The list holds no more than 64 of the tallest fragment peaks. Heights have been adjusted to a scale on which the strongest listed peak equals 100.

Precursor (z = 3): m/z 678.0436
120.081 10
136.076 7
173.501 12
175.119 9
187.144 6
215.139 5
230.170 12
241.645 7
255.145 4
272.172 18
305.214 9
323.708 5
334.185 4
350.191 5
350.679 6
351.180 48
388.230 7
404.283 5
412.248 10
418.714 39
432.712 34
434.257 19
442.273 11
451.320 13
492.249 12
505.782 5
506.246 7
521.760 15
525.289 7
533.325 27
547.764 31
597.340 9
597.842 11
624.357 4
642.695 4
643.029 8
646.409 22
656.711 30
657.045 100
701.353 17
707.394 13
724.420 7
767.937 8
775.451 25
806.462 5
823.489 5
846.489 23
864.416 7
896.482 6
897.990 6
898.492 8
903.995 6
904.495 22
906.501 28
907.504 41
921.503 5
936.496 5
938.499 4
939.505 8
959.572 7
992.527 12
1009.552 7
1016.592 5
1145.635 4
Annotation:
| m/z | ion |
|---|---|
| 175.12 | y1 |
| 255.15 | y2-NH3 |
| 272.17 | y2 |
| 305.21 | intact tag |
| 434.26 | b1 |
| 525.29 | y4-NH3 |
| 533.33 | b2 |
| 624.36 | y5-NH3 |
| 646.41 | b3 |
| 656.71 | prec-CH4SO^3 |
| 724.42 | y6-CH4SO |
| 775.45 | b4 |
| 823.49 | y7-CH4SO |
| 846.49 | b5 |
| 959.57 | b6 |
| 1009.55 | y9-CH4SO |
| 1016.59 | b7 |
| 1145.64 | b8 |
Proposed peptides:
1) [TMTpro]-EVLEALGEVM[Oxidation]VNRPR: 0.99
Modifications: a TMTpro tag on the N-terminus and oxidation on M10
Formula: C81[13C]7H151N23[15N]2O27S
Theoretical neutral mass: 2031.1108 Da
Matched intensity: 26%
Bonds covered: 10 of 14
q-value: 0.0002
Precursor neutral mass: 2031.109 Da
Stretches of unproven order: V9-R13

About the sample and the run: Origin (species): Rattus norvegicus. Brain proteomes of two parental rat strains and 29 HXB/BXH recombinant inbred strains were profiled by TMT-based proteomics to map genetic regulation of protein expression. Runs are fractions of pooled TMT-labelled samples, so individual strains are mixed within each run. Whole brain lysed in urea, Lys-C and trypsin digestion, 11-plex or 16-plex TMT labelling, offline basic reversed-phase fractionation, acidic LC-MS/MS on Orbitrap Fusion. Experimental condition: material: whole brain. Protein cleavage by trypsin. For these measurements the instrument was Orbitrap Fusion and fragmentation was done by HCD.